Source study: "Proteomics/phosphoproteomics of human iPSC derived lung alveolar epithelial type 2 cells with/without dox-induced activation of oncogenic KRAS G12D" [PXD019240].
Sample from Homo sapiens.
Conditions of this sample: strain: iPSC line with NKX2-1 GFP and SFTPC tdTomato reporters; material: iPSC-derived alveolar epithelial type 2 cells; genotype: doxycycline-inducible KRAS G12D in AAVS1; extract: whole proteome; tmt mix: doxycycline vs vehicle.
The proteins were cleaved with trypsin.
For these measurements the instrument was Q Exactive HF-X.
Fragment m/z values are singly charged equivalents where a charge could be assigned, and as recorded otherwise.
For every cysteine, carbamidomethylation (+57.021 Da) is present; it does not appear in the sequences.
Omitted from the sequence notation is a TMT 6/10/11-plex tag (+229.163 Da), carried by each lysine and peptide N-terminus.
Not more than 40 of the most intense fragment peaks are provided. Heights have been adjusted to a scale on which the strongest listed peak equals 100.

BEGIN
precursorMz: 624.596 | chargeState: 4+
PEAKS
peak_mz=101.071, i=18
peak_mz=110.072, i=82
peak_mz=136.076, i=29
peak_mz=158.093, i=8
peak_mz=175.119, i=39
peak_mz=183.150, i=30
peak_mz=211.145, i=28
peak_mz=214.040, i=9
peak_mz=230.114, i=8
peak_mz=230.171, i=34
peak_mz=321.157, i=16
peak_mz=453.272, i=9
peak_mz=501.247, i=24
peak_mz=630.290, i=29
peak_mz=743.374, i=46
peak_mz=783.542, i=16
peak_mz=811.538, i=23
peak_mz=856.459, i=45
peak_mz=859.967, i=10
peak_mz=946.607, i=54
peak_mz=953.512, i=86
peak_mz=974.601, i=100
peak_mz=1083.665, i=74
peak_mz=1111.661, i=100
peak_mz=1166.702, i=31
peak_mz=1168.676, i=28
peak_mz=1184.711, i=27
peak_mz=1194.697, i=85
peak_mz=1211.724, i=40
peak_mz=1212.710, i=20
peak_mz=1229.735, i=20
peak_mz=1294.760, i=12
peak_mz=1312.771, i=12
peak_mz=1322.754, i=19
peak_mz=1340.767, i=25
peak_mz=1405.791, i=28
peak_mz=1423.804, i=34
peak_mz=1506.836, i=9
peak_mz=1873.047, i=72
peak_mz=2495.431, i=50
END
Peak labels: 175.119 y1 +R, 501.247 y3 +YY, 630.290 y4 +E, 743.374 y5 +I, 856.459 y6 +L, 953.512 y7 +P, 811.538 b5, 974.601 b6 +Y, 1111.661 b7 +H, 1212.710 b8 +T, 1340.767 b9 +Q, 158.093 y1-NH3, 321.157 y2-NH3, 1194.697 b8-H2O, 1322.754 b9-H2O, 1423.804 b10-H2O, 783.542 a5, 946.607 a6, 1083.665 a7, 1184.711 a8, 1312.771 a9, 183.150 int(PL-CO), 211.145 int(PL), 230.114 int(TQ), 453.272 int(PLIE), 101.071 imm(Q), 110.072 imm(H), 136.076 imm(Y), 230.171 whole tag
Possible identities:
- IRLQAYHTQTTPLIEYYR | 99%
Chemical formula: C112[13C]4H180N29[15N]O31
Calculated monoisotopic mass: 2494.3535 Da
Protein: Adenylate kinase 2, mitochondrial (AK2, P54819)
Precursor neutral mass: 2494.355 Da
Order not fixed by the main ion series: I1-A5